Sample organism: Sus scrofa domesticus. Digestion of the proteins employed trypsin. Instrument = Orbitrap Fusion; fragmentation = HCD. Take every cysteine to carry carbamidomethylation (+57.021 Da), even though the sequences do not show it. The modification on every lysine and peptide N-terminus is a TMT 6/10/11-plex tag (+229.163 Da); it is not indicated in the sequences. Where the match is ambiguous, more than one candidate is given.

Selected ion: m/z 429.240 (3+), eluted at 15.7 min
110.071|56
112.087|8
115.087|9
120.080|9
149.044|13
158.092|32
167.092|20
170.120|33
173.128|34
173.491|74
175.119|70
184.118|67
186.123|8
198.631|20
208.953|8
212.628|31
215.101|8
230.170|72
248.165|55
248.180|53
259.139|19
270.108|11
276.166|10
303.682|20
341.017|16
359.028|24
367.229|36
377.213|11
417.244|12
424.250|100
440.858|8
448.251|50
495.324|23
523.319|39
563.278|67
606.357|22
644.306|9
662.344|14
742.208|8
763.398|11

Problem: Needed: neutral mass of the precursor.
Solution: It is 1284.698 Da, since (m/z − 1.00728) × 3 gives that value.

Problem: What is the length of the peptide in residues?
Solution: 10 residues.

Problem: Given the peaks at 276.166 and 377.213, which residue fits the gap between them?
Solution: The spacing comes out at 101.047. That corresponds to threonine (T), residue mass 101.048.

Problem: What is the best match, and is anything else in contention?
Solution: HGVTVDATTR
Estimated probability: 99%

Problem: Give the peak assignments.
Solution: 175.119 (y1+), 276.166 (y2+), 377.213 (y3+), 448.251 (y4+), 563.278 (y5+), 662.344 (y6+), 763.398 (y7+), 367.229 (b1+), 184.118 (b1++), 424.250 (b2+), 212.628 (b2++), 523.319 (b3+), 158.092 (y1-NH3+), 259.139 (y2-NH3+), 606.357 (b4-H2O+), 303.682 (b4-H2O++), 495.324 (a3+), 215.101 (internal VD), 110.071 (imm. H), 112.087 (imm. R-NH3), 230.170 (cleaved tag)

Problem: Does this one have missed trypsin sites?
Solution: None were missed.